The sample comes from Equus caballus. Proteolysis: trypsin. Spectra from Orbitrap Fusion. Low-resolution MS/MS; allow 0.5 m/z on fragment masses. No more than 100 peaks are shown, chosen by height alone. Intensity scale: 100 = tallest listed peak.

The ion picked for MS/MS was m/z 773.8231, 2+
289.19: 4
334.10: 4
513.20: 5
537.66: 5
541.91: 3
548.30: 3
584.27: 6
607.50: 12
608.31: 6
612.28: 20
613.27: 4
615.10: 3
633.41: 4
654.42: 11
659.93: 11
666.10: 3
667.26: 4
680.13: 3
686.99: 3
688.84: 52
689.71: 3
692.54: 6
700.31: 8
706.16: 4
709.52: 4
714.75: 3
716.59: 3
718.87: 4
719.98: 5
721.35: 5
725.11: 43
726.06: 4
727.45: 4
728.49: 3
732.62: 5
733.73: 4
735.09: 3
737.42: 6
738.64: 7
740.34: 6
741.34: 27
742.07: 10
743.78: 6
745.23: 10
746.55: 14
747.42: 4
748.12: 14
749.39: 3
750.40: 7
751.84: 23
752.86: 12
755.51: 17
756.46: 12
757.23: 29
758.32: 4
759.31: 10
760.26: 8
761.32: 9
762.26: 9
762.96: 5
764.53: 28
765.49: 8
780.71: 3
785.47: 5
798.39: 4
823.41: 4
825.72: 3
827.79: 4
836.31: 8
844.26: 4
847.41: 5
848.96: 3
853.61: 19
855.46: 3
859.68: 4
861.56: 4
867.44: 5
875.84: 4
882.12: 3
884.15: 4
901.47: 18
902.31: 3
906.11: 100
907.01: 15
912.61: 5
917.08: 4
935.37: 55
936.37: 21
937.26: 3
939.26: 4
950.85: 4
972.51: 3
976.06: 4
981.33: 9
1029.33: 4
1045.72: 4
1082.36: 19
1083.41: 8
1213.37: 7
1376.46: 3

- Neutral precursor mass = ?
  Result 1545.632 Da; calc: (m/z − 1.00728) × 2.

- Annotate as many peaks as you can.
  737.42 y7
935.37 y9 +PT
1082.36 y10 +M(+15.99)
1213.37 y11 +M
607.50 y11 2+
1376.46 y12 +Y
688.84 y12 2+
334.10 b3 +AVY
612.28 b5 +MM(+15.99)
939.26 b8 +PTE
584.27 a5
613.27 b5 isotope
936.37 y9 isotope

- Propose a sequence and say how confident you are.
  AVYMM(+15.99)PTEGDDSSK
Est. probability: 0.98